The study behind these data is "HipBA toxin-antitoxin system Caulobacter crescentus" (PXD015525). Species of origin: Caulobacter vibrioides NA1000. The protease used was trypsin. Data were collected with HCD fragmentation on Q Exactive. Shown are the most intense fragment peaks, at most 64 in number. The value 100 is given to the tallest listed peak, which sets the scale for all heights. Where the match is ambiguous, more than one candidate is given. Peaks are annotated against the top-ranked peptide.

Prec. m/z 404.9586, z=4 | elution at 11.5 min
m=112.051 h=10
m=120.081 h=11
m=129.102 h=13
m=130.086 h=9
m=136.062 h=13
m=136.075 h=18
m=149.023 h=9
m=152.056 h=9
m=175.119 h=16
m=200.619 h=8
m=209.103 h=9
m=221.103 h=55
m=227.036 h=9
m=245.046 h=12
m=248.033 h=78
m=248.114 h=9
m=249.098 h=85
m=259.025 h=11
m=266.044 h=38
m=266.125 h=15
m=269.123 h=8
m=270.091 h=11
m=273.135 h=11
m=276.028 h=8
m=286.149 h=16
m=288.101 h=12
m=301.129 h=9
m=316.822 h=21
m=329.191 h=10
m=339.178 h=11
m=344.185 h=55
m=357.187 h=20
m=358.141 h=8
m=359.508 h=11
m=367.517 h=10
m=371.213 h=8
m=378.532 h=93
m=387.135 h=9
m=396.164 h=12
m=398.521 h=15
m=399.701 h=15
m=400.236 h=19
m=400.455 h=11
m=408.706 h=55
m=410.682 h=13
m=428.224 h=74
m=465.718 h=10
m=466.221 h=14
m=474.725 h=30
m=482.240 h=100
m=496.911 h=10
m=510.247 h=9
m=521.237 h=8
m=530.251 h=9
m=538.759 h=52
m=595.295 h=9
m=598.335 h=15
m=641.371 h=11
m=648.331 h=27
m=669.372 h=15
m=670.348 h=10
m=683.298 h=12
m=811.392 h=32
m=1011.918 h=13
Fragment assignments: 648.331: y5, 811.392: y6 +Y, 474.725: y7^2 +H, 316.822: y7^3, 510.247: y8^2 +A, 538.759: y9^2 +G, 359.508: y9^3, 595.295: y10^2 +L, 286.149: b2 +ER, 357.187: b3 +A, 428.224: b4 +A, 598.335: b6 +LG, 669.372: b7 +A, 129.102: y1-H2O, 130.086: y1-NH3, 530.251: y4-NH3, 465.718: y7-H2O^2, 466.221: y7-NH3^2, 269.123: b2-NH3, 339.178: b3-H2O, 329.191: a3, 641.371: a7, 400.455: p-H2O^4, 266.125: int(GAH), 136.075: immonium Y
Ranking: {"ERAALGAHYTDREK": "99%"}
Chemical formula: C68H109N23O23
Precursor mass error: -0.8 ppm
Species: Caulobacter vibrioides
Order taken from the database: E1-R2, T10-K14